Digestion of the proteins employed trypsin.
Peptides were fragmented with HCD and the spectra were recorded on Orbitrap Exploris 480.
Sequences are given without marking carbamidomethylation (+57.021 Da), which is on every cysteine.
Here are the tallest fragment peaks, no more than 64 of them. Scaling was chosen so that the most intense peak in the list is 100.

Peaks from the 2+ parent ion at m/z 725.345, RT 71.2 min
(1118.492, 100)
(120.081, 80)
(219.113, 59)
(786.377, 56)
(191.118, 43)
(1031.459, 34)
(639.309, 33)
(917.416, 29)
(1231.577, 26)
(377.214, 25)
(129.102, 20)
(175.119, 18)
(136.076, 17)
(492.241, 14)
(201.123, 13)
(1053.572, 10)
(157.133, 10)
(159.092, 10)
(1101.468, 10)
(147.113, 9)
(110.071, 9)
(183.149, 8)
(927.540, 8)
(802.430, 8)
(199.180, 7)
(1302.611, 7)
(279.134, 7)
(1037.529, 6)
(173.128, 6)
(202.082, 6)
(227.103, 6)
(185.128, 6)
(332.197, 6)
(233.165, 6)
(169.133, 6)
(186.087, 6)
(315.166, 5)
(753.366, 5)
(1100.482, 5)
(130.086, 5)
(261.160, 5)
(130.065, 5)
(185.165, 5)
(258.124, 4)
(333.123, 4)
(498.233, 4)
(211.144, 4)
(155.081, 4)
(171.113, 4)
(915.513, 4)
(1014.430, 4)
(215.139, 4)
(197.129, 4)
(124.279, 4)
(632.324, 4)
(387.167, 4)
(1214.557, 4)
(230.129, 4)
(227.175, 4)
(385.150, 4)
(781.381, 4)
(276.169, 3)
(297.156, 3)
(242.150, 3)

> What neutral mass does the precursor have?
Computed: 1448.675 Da. Method: (m/z − 1.00728) × 2.

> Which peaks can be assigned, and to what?
  175.12 y1 +R
  276.17 y2 +T
  377.21 y3 +T
  492.24 y4 +D
  639.31 y5 +F
  786.38 y6 +F
  917.42 y7 +M
  1031.46 y8 +N
  1118.49 y9 +S
  1231.58 y10 +I
  1302.61 y11 +A
  219.11 b2 +FA
  332.20 b3 +I
  1014.43 y8-NH3
  1100.48 y9-H2O
  1101.47 y9-NH3
  1214.56 y10-NH3
  191.12 a2
  157.13 int AI-CO
  173.13 int IS-CO
  185.13 int AI
  201.12 int IS
  202.08 int SN
  297.16 int ISN-H2O
  315.17 int ISN
  333.12 int SNM
  120.08 imm(F)

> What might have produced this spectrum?
- FAISNMFFDTTR, near certain

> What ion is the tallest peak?
That peak, m/z 1118.492, is y9: the last 9 residues (SNMFFDTTR), charge 1+.

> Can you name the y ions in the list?
y1, y2, y3, y4, y5, y6, y7, y8, y9, y10 and y11.